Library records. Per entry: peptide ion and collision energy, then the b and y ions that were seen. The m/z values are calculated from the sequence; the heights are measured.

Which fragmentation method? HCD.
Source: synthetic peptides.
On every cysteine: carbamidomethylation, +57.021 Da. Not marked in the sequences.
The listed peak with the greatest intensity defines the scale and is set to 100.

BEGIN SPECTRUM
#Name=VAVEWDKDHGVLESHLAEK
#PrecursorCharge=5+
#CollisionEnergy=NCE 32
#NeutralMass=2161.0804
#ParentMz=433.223
171.113=100 "b2";
347.193=53 "y3";
926.494=52 "y8";
147.113=50 "y1";
813.410=48 "y7";
460.277=46 "y4";
684.367=45 "y6";
789.400=36 "y14++";
342.687=25 "y6++";
463.751=24 "y8++";
276.155=24 "y2";
610.325=20 "y11++";
597.336=18 "y5";
1082.584=17 "y10";
299.171=15 "y5++";
526.602=14 "y14+++";
588.629=12 "y15+++";
731.886=12 "y13++";
667.839=12 "y12++";
513.285=9 "y9++";
541.796=9 "y10++";
1025.563=8 "y9";
270.181=7 "b3";
407.209=7 "y7++";
407.219=7 "y11+++";
488.260=7 "y13+++";
882.439=6 "y15++";
631.643=5 "y16+++";
1080.511=5 "b9";
540.759=4 "b9++";
1219.643=3 "y11"
END SPECTRUM

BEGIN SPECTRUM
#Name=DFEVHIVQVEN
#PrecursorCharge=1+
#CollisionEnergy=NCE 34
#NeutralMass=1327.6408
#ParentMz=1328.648
628.273=100 "b5";
741.357=60 "b6";
840.425=30 "b7";
392.145=22 "b3";
968.484=17 "b8";
491.214=11 "b4";
1067.552=6 "b9";
838.442=6 "y7";
263.103=6 "b2";
1196.595=3 "b10";
588.299=1 "y5";
361.172=1 "y3";
937.510=1 "y8";
489.230=1 "y4";
1213.621=1 "y10";
262.103=1 "y2";
133.061=1 "y1"
END SPECTRUM

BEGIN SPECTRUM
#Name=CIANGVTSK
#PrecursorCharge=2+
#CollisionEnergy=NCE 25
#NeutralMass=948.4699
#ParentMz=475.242
676.362=100 "y7";
274.122=25 "b2";
605.325=16 "y6";
335.193=8 "y3";
491.282=8 "y5";
345.159=6 "b3";
789.446=5 "y8";
234.145=4 "y2";
147.113=2 "y1";
434.261=1 "y4";
459.202=1 "b4";
395.227=1 "y8++";
338.685=1 "y7++";
516.224=1 "b5";
615.292=1 "b6";
716.340=1 "b7"
END SPECTRUM

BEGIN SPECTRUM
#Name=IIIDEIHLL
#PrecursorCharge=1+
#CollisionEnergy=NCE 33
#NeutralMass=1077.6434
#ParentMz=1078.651
834.472=100 "b7";
382.245=93 "y3";
584.329=91 "b5";
227.175=41 "b2";
947.556=33 "b8";
697.413=29 "b6";
455.286=26 "b4"
END SPECTRUM

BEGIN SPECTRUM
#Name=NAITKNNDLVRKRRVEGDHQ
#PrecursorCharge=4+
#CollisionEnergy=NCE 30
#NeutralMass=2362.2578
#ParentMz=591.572
689.039=100 "y17+++";
726.733=46 "y18+++";
186.087=35 "b2";
694.051=24 "b18+++";
284.135=21 "y2";
299.171=17 "b3";
498.287=12 "y12+++";
750.412=11 "y19+++";
147.076=11 "y1";
655.356=10 "y16+++";
612.658=10 "y15+++";
739.737=10 "b19+++";
918.483=4 "y15++";
400.219=4 "b4";
746.926=4 "y12++"
END SPECTRUM

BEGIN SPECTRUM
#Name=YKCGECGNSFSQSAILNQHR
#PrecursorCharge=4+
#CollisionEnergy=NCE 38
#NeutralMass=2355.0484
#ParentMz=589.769
667.363=100 "y5";
554.279=75 "y4";
780.448=43 "y6";
938.517=42 "y8";
175.119=37 "y1";
851.485=27 "y7";
440.236=22 "y3";
312.178=21 "y2";
292.166=16 "b2";
334.185=12 "y5++";
469.762=11 "y8++";
577.307=10 "y10++";
452.196=9 "b3";
1153.607=8 "y10";
638.260=7 "b5";
1066.575=7 "y9";
390.727=6 "y6++";
485.181=5 "b8++";
426.246=4 "y7++";
528.697=4 "b9++";
969.355=3 "b8";
855.312=3 "b7";
533.791=3 "y9++";
1056.387=3 "b9";
650.841=3 "y11++";
694.357=3 "y12++";
277.643=3 "y4++";
509.218=2 "b4";
798.291=2 "b6";
319.634=2 "b5++";
645.748=2 "b11++";
399.649=2 "b6++";
356.197=1 "y9+++"
END SPECTRUM

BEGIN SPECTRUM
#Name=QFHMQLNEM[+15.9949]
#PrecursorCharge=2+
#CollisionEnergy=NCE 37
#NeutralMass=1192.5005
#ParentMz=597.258
166.053=100 "y1";
413.193=62 "b3";
544.234=39 "b4";
672.292=26 "b5";
785.376=11 "b6";
295.096=7 "y2";
409.139=5 "y3";
899.419=4 "b7";
522.223=3 "y4";
336.650=3 "b5++";
276.134=2 "b2"
END SPECTRUM